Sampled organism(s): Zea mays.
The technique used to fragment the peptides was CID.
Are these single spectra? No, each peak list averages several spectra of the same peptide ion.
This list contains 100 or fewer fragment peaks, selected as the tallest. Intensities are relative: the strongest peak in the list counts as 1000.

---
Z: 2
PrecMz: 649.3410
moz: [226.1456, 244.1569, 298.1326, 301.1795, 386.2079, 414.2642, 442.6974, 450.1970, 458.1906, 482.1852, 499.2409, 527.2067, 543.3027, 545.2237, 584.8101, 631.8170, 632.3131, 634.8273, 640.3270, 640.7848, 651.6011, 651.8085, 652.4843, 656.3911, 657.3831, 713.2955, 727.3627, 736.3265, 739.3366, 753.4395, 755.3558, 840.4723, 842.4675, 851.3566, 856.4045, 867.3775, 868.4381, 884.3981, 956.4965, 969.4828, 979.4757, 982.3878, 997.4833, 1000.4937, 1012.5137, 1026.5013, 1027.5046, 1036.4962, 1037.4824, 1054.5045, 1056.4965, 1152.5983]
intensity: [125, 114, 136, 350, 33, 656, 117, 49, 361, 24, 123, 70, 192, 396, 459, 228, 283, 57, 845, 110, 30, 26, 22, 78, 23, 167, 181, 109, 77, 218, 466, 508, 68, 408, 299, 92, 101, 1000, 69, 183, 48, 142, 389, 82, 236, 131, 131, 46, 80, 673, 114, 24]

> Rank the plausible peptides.
ERGDSPLELGPK
Probability: 0.99
Other contenders: n/a

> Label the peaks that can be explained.
244.1569 y2; 301.1795 y3; 414.2642 y4; 442.6974 b8(2+); 458.1906 b4; 499.2409 b9(2+); 527.2067 b5-H2O; 543.3027 y5; 545.2237 b5; 584.8101 y11(2+); 640.3270 parent-H2O(2+); 656.3911 y6; 657.3831 y6+i; 727.3627 a7; 753.4395 y7; 755.3558 b7; 840.4723 y8; 856.4045 a8; 867.3775 b8-NH3; 884.3981 b8; 969.4828 a9; 979.4757 b9-H2O; 997.4833 b9; 1012.5137 y10; 1026.5013 a10; 1027.5046 a10+i; 1036.4962 b10-H2O; 1037.4824 b10-NH3; 1054.5045 b10

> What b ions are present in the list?
b4, b5, b7, b8, b9 and b10.

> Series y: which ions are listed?
y2, y3, y4, y5, y6, y7, y8, y10 and y11.

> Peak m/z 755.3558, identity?
It is b7 at m/z 755.3558: the first 7 residues (ERGDSPL), charge 1+.